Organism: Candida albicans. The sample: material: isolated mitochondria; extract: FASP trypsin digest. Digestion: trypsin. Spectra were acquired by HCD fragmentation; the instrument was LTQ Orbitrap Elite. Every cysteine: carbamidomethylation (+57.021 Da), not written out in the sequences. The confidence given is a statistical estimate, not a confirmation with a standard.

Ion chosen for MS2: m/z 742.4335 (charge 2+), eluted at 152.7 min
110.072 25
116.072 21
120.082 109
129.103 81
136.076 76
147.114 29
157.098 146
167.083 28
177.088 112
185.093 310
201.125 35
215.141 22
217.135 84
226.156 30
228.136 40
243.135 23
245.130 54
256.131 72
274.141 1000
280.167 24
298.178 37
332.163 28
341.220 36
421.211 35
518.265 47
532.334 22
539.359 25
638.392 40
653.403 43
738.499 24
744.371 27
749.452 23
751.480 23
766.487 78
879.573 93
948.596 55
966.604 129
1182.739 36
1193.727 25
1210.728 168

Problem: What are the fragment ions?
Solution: 177.088 = y2 +SA | 274.141 = y3 +P | 421.211 = y4 +F | 518.265 = y5 +P | 226.156 = b2 +KP | 539.359 = b5 +SIL | 653.403 = b6 +N | 766.487 = b7 +L | 879.573 = b8 +L | 966.604 = b9 +S | 532.334 = b10++ +P | 1210.728 = b11 +F | 256.131 = y3-H2O | 948.596 = b9-H2O | 1182.739 = a11 | 157.098 = internal-PS-CO | 167.083 = internal-PS-H2O | 185.093 = internal-PS | 201.125 = internal-SI | 217.135 = internal-PF-CO | 228.136 = internal-LN | 245.130 = internal-PF | 280.167 = internal-PSI-H2O | 298.178 = internal-PSI | 332.163 = internal-SPF | 341.220 = internal-ILN | 638.392 = internal-PSILNL | 120.082 = immonium F

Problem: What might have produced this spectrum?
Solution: KPSILNLLSPFPSA (prob. 0.99)

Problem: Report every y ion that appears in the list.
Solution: y2, y3, y4 and y5.

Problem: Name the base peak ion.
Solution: It is y3 at m/z 274.141: the last 3 residues (PSA), charge 1+.